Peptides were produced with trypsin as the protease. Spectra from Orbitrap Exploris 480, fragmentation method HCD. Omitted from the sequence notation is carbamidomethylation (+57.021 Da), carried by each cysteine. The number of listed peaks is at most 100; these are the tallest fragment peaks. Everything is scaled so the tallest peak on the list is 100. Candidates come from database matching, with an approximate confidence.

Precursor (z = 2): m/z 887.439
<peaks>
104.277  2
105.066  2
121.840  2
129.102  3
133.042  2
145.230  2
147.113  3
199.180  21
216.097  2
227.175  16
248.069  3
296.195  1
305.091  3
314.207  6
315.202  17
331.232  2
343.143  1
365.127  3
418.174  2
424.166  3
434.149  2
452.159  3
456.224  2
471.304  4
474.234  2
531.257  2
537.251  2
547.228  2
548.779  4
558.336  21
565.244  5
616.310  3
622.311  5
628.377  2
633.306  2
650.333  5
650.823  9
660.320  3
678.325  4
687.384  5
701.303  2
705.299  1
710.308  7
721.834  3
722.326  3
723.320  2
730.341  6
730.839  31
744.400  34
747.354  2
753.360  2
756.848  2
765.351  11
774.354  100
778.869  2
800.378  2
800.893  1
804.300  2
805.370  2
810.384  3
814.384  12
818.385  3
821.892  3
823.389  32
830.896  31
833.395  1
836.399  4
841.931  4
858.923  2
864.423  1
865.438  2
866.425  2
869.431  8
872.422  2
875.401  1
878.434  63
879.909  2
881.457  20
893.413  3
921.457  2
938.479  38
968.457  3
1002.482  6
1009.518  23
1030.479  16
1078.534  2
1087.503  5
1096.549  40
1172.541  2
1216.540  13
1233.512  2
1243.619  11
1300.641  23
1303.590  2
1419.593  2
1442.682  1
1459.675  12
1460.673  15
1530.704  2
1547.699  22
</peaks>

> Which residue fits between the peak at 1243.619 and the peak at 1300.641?
Between the peaks lies a gap of 57.022, matching glycine (G), for which the residue mass is 57.021.

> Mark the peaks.
y15++: 774.354
p-H2O++: 878.434
y11: 1096.549
y9: 938.479
y7: 744.400
y16++: 830.896
y14++: 730.839
y13: 1300.641
y10: 1009.518
y15: 1547.699
y5: 558.336
a2: 199.180
y8: 881.457
y3: 315.202
b2: 227.175
b10: 1030.479
y14: 1460.673
b12: 1216.540
b14: 1459.675
b16++: 814.384
y12: 1243.619
y13++: 650.823
b14++: 730.341
a10: 1002.482
b3: 314.207
a6: 650.333
y12++: 622.311
y6: 687.384
b11: 1087.503
b8: 836.399
y11++: 548.779
b6: 678.325
y4: 471.304
int(SCGF): 452.159
y16-H2O++: 821.892
b6-H2O: 660.320
y14-NH3++: 722.326
int(SC): 248.069
b14-NH3++: 721.834
int(SCG): 305.091
b9: 893.413
y1-H2O: 129.102
int(CGF): 365.127
b8-H2O: 818.385
y1: 147.113
b4-H2O: 456.224
int(LSCG): 418.174
b7-H2O: 747.354
y11-H2O: 1078.534
C(cam) immonium: 133.042
b4: 474.234
y9-NH3: 921.457
b5: 531.257
int(SAG): 216.097
b15++: 778.869
y8-NH3: 864.423
b9-H2O: 875.401
b3-H2O: 296.195

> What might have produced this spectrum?
ILSCGFSAGHGESRPAK
Probability correct: 99%

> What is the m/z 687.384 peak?
The ion y6 accounts for m/z 687.384: the last 6 residues (ESRPAK), charge 1+.

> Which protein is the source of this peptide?
Anaerobic ribonucleoside-triphosphate reductase (nrdD, A0A6N2UQF2, Bacteroides intestinalis), residues 179 to 195 (not unique: other genes encoding it, 6).